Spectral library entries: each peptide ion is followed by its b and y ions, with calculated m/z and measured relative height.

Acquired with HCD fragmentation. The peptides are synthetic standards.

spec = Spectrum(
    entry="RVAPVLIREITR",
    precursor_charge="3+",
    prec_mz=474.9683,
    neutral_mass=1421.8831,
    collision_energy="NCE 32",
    ions={
    175.119: (571, "y1"),
    327.214: (571, "b3"),
    389.251: (143, "y3"),
    517.827: (286, "b9++"),
    518.293: (286, "y4"),
    523.335: (714, "b5"),
    548.846: (286, "y9++"),
    574.369: (143, "b10++"),
    584.364: (714, "y10++"),
    624.893: (286, "b11++"),
    633.898: (1000, "y11++"),
    636.419: (428, "b6")
}
)

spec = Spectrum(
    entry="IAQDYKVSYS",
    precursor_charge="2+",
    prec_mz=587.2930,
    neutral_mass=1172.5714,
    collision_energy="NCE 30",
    ions={
    106.050: (563, "y1"),
    185.128: (1000, "b2"),
    269.113: (448, "y2"),
    313.187: (299, "b3"),
    428.214: (161, "b4"),
    495.232: (437, "y8++"),
    583.309: (310, "y5"),
    591.277: (149, "b5"),
    746.372: (494, "y6"),
    818.441: (149, "b7"),
    861.399: (988, "y7"),
    905.473: (402, "b8"),
    989.457: (425, "y8"),
    1060.495: (448, "y9")
}
)

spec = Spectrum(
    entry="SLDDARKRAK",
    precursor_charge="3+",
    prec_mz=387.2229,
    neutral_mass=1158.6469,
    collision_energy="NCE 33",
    ions={
    147.113: (130, "y1"),
    201.123: (90, "b2"),
    218.150: (20, "y2"),
    365.246: (890, "y6++"),
    374.251: (40, "y3"),
    422.759: (280, "y7++"),
    471.759: (260, "b8++"),
    480.273: (1000, "y8++"),
    502.346: (60, "y4"),
    507.278: (10, "b9++"),
    536.815: (290, "y9++")
}
)

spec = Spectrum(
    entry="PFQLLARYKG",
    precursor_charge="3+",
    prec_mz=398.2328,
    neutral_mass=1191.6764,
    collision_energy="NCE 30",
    ions={
    204.134: (110, "y2"),
    245.128: (230, "b2"),
    262.153: (20, "y4++"),
    297.672: (30, "y5++"),
    354.214: (80, "y6++"),
    367.198: (60, "y3"),
    373.187: (530, "b3"),
    410.756: (100, "y7++"),
    413.750: (60, "b7++"),
    474.785: (130, "y8++"),
    486.271: (190, "b4"),
    523.299: (140, "y4"),
    548.319: (260, "y9++"),
    594.336: (720, "y5"),
    707.420: (900, "y6"),
    820.504: (1000, "y7"),
    948.562: (70, "y8")
}
)

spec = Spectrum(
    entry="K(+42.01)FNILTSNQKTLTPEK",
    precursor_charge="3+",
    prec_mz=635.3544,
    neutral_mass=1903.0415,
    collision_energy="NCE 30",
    ions={
    147.113: (270, "y1"),
    276.155: (90, "y2"),
    318.181: (610, "b2"),
    373.208: (1000, "y3"),
    432.224: (520, "b3"),
    474.256: (250, "y4"),
    529.796: (50, "y9++"),
    545.308: (300, "b4"),
    573.312: (180, "y10++"),
    587.340: (40, "y5"),
    623.836: (560, "y11++"),
    658.392: (130, "b5"),
    680.378: (870, "y12++"),
    688.388: (360, "y6"),
    736.920: (370, "y13++"),
    793.941: (940, "y14++"),
    816.483: (160, "y7"),
    846.472: (340, "b7"),
    867.475: (420, "y15++"),
    944.541: (80, "y8"),
    1058.584: (80, "y9"),
    1145.616: (200, "y10"),
    1246.664: (250, "y11"),
    1359.748: (140, "y12")
}
)

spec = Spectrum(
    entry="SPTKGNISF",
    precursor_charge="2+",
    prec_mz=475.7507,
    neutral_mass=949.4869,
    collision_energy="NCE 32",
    ions={
    166.086: (1000, "y1"),
    185.092: (170, "b2"),
    253.118: (650, "y2"),
    286.140: (40, "b3"),
    293.153: (20, "b6++"),
    349.695: (120, "b7++"),
    393.211: (70, "b8++"),
    414.235: (70, "b4"),
    432.235: (100, "y8++"),
    471.256: (40, "b5"),
    585.299: (450, "b6"),
    665.362: (40, "y6"),
    698.383: (480, "b7"),
    766.409: (130, "y7"),
    785.415: (140, "b8"),
    863.462: (20, "y8")
}
)

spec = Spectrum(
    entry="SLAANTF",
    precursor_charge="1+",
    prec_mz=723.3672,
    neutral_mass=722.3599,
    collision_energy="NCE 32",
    ions={
    166.086: (40, "y1"),
    201.123: (620, "b2"),
    267.134: (230, "y2"),
    272.160: (1000, "b3"),
    343.198: (210, "b4"),
    381.177: (80, "y3"),
    452.214: (40, "y4"),
    457.241: (60, "b5"),
    523.251: (80, "y5"),
    558.288: (80, "b6")
}
)

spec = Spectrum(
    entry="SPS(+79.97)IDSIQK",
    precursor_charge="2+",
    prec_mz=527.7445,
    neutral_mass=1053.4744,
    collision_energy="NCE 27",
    ions={
    147.113: (280, "y1"),
    185.092: (460, "b2"),
    275.171: (140, "y2"),
    352.090: (30, "b3"),
    475.287: (170, "y4"),
    484.228: (1000, "y8++"),
    580.201: (80, "b5"),
    590.314: (490, "y5"),
    667.233: (40, "b6"),
    703.398: (180, "y6"),
    870.397: (220, "y7")
}
)

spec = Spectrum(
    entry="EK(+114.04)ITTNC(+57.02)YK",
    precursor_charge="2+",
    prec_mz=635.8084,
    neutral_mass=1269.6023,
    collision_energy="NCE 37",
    ions={
    147.113: (170, "y1"),
    310.176: (170, "y2"),
    372.188: (130, "b2"),
    470.207: (300, "y3"),
    485.272: (70, "b3"),
    584.250: (300, "y4"),
    685.297: (370, "y5"),
    786.345: (1000, "y6"),
    899.429: (580, "y7")
}
)